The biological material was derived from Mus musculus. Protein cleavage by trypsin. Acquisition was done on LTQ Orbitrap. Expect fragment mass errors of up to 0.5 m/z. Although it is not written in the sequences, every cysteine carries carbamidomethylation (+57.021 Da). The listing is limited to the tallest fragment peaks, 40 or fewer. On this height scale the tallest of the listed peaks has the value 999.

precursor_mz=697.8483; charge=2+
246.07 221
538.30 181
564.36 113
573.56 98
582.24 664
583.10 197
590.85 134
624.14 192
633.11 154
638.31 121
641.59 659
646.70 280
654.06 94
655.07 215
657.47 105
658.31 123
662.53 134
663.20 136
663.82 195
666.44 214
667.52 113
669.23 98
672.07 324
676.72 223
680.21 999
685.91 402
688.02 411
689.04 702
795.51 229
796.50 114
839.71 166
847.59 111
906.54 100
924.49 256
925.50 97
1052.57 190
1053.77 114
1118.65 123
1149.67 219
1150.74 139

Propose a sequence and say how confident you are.
ITQQEEKYEAR
Reliability: secure, 99%

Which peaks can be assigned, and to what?
mz,ion
689.04,precursor-H2O^2
641.59,y10^2
924.49,y7
795.51,y6
246.07,y2
1149.67,b9
666.44,y5
1052.57,y8
538.30,y4
1150.74,b9 M+1
590.85,y9^2
796.50,y6 M+1
667.52,y5 M+1
906.54,y7-H2O
925.50,y7 M+1

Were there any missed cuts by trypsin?
After K7; 1 in total.

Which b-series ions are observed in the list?
b9.

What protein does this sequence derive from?
RB1-inducible coiled-coil protein 1 (Rb1cc1, B2RX00), residues 1194 to 1204.